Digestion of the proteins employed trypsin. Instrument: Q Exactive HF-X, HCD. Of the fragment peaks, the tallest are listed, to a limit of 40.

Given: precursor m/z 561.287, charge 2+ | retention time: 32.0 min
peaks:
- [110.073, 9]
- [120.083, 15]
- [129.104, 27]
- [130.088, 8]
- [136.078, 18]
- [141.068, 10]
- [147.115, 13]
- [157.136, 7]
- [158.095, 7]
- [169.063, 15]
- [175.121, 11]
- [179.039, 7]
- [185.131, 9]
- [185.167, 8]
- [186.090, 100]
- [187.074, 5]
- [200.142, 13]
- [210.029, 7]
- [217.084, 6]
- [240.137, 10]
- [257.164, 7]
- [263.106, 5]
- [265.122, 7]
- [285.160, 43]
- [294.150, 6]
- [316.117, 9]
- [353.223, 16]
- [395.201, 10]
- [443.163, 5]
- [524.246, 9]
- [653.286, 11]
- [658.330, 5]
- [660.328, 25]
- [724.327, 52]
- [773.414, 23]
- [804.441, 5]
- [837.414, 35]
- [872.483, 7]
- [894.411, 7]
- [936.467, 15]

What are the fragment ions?
147.115 = y1, 294.150 = y2, 395.201 = y3, 524.246 = y4, 653.286 = y5, 724.327 = y6, 837.414 = y7, 186.090 = b2, 285.160 = b3, 129.104 = y1-H2O, 130.088 = y1-NH3, 660.328 = y6-CH4SO, 773.414 = y7-CH4SO, 872.483 = y8-CH4SO, 169.063 = b2-NH3, 158.095 = a2, 257.164 = a3, 157.136 = internal-IA-CO, 185.131 = internal-IA

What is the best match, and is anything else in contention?
* ANVIAEETM[Oxidation]K (firm, 99%)

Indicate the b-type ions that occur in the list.
b2 and b3.